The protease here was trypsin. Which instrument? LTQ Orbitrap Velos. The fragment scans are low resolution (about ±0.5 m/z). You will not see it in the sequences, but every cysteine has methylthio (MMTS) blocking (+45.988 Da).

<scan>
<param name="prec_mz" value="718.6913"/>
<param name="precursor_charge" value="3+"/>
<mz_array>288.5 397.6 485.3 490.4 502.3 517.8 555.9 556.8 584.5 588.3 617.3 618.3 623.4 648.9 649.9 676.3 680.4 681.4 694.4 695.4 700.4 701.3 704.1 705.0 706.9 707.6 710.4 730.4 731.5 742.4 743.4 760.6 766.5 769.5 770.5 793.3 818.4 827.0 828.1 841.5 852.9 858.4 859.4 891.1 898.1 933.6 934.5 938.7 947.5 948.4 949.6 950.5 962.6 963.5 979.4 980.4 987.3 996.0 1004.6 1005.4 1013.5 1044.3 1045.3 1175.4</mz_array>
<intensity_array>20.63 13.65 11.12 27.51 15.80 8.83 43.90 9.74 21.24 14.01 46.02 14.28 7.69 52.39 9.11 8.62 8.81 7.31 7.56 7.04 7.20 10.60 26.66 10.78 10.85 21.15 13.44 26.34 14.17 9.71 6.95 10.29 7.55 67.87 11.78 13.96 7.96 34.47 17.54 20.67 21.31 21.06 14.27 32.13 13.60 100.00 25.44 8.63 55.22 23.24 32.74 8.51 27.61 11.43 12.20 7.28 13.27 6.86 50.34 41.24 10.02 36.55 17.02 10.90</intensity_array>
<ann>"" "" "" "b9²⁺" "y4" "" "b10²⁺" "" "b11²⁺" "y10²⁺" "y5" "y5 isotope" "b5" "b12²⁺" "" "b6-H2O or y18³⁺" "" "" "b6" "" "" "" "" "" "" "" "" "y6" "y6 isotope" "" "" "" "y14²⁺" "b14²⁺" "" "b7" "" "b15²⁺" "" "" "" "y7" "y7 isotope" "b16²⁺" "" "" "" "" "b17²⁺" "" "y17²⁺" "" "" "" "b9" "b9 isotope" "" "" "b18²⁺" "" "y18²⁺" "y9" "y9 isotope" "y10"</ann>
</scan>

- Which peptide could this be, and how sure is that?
  KKHNDAVGEMGEQIDQLNK
Posterior probability: 99%

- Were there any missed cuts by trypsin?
  Yes; the enzyme missed 2, after K1 and K2.

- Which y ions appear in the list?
  y4, y5, y6, y7, y9, y10, y14, y17 and y18.

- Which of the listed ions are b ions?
  b5, b6, b7, b9, b10, b11, b12, b14, b15, b16, b17 and b18.

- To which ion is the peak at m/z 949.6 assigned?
  The ion at m/z 949.6 is y17²⁺, corresponding to the last 17 residues (HNDAVGEMGEQIDQLNK), charge 2+.